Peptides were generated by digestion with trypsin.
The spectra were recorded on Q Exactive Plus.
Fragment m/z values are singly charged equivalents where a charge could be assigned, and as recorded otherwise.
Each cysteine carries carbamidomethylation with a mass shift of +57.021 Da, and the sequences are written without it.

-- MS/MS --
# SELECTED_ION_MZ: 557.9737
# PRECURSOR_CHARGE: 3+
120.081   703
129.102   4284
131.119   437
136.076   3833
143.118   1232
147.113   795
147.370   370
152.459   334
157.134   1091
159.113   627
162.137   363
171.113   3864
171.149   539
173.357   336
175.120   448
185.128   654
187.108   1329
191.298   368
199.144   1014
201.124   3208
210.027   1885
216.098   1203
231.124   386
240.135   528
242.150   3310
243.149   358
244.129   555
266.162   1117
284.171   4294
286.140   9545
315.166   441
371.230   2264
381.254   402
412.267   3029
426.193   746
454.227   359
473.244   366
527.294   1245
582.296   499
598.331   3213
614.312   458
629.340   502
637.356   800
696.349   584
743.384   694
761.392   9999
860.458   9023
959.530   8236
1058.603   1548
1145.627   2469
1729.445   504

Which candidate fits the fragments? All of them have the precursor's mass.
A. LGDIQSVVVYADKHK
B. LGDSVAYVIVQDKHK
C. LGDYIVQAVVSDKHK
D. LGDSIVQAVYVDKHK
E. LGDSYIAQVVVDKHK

Select A (LGDIQSVVVYADKHK). Series b and y, matched ions: 14 for A, 7 for B, 10 for C, 8 for D and 7 for E.

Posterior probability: 99%
Interpreted peaks: 129.102 = y_1-H2O, 136.076 = immonium Y, 143.118 = a_2, 147.113 = y_1, 159.113 = int. SV-CO, 171.113 = b_2, 171.149 = int. VV-CO, 187.108 = int. SV, 199.144 = int. VV, 216.098 = int. QS, 242.150 = int. IQ, 244.129 = int. DK, 266.162 = y_2-H2O, 284.171 = y_2, 286.140 = b_3, 315.166 = int. QSV, 412.267 = y_3, 527.294 = y_4, 598.331 = y_5, 614.312 = b_6, 637.356 = y_11^2, 696.349 = b_7-NH3, 743.384 = y_6-H2O, 761.392 = y_6, 860.458 = y_7, 959.530 = y_8, 1058.603 = y_9, 1145.627 = b_11